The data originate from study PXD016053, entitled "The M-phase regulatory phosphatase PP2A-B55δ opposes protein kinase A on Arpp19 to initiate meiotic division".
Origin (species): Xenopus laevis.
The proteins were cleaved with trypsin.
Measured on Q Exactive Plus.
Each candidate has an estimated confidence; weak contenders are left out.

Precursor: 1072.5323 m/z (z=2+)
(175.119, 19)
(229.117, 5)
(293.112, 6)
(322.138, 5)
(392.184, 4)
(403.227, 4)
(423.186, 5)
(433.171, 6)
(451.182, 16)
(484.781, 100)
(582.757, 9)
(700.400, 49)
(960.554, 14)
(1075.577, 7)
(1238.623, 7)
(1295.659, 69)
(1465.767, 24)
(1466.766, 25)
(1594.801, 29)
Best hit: TGYEVEGIGYDFIPTVLDR
Confidence: high
Formula: C98H146N22O32
Mass error: +1.3 ppm
Share of listed intensity explained: 72%
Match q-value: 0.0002
Neutral mass: 2143.050 Da
Residues whose order the peaks leave open: T1-Y3, G7-I8, F12-I13, P14-V16, L17-D18
Peak assignments: y1 = 175.119, internal EV = 229.117, internal YE = 293.112, b3 = 322.138, y3 = 403.227, a4 = 423.186, b4-H2O = 433.171, b4 = 451.182, y6 = 700.400, y8 = 960.554, y9 = 1075.577, y10 = 1238.623, y11 = 1295.659, y13 = 1465.767, y13 isotope = 1466.766, y14 = 1594.801